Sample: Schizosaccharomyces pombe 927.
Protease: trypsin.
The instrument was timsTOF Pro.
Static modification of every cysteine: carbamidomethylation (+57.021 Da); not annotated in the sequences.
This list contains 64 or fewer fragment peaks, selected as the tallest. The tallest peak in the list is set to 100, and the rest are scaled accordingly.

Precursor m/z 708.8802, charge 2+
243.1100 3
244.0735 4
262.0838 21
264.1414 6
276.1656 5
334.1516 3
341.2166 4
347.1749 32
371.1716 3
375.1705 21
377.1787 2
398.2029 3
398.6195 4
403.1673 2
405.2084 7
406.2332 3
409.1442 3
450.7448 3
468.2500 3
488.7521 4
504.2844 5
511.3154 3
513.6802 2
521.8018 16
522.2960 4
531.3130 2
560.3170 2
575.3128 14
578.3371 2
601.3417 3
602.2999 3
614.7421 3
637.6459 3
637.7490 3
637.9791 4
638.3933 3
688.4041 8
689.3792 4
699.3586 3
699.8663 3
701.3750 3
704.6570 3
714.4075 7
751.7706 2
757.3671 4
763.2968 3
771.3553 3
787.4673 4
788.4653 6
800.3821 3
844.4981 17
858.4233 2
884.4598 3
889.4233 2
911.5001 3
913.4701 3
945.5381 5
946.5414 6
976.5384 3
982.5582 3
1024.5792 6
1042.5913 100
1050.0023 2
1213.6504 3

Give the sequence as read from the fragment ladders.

Neutral mass 1415.746 Da (precursor m/z 708.8802, 2+).

Start at 19.018 (water plus a proton) and follow the y series from the C-terminus:
y2 276.1656: +257.1478 = a mass that would fit E + K, or R + T
y3 405.2084: +129.0428 = E
y4 504.2844: +99.0760 = V
y5 575.3128: +71.0284 = A
y6 688.4041: +113.0913 = L/I
y7 787.4673: +99.0632 = V
y8 844.4981: +57.0308 = G
y9 945.5381: +101.0400 = T
y10 1042.5913: +97.0532 = P
Subtracting the last y ion from MH+: 374.16 = a gap (residues unknown)

b series, read from the N-terminus, starting from a proton (1.007):
b? 262.0838: +261.0765 = a mass that would fit C(+57.02) + T, or M(+15.99) + N
b? 375.1705: +113.0867 = L/I
b? 913.4701: +538.2996 = a gap (residues unknown)

Sequence with mass gaps: [261.0765]LPTGVLAVE[257.1478]. L = Leu or Ile.

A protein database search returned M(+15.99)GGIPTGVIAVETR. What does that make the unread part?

- M(+15.99)GG: calculated 261.078, observed 261.0765
- TR: calculated 257.149, observed 257.1478
Total: 1415.744 Da calculated, 1415.746 Da from the precursor.

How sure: 99%
Marked peaks: b3-H2O 244.0735, b3 262.0838, y2 276.1656, int. GVIA 341.2166, a4 347.1749, b4 375.1705, y3 405.2084, y4 504.2844, y10++ 521.8018, y5 575.3128, y11++ 578.3371, y6 688.4041, p-H2O++ 699.8663, y7 787.4673, y8 844.4981, b10 913.4701, y9 945.5381, y10-H2O 1024.5792, y10 1042.5913